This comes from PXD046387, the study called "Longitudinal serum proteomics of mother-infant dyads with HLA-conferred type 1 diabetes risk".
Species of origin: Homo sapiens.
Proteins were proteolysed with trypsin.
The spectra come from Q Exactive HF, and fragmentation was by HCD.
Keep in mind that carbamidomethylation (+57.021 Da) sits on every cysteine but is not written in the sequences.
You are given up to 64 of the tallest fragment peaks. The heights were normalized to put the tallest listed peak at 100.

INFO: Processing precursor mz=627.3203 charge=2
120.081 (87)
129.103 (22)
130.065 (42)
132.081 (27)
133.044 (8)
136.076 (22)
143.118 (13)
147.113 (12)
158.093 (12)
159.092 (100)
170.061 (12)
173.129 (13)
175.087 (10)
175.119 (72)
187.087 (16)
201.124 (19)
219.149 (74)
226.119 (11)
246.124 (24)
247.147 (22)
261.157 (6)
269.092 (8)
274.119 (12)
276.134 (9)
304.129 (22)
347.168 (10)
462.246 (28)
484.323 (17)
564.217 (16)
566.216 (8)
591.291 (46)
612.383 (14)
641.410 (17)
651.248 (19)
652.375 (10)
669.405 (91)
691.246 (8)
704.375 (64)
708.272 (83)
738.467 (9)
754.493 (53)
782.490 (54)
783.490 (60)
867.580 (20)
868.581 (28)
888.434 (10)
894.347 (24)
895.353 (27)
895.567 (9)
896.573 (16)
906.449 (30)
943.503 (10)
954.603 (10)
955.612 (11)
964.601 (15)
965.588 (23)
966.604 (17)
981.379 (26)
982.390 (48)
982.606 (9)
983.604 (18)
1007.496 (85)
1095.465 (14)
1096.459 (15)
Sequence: FVTW(+15.99)IEGVMR
ID confidence: probable, 90%
PTMs: oxidation on W4; Chemical formula: C58H88N14O15S; Calculated mass: 1252.6274 Da; Error: -1.1 ppm; Cleavages seen: 6 of 9; Order not fixed by the main ion series: F1-V2, G7-M9
Annotation: 120.081 = immonium F, 158.093 = y1-NH3, 159.092 = immonium W, 175.119 = y1, 219.149 = a2, 247.147 = b2, 462.246 = y4, 591.291 = y5, 704.375 = y6, 888.434 = y7-H2O, 906.449 = y7, 1007.496 = y8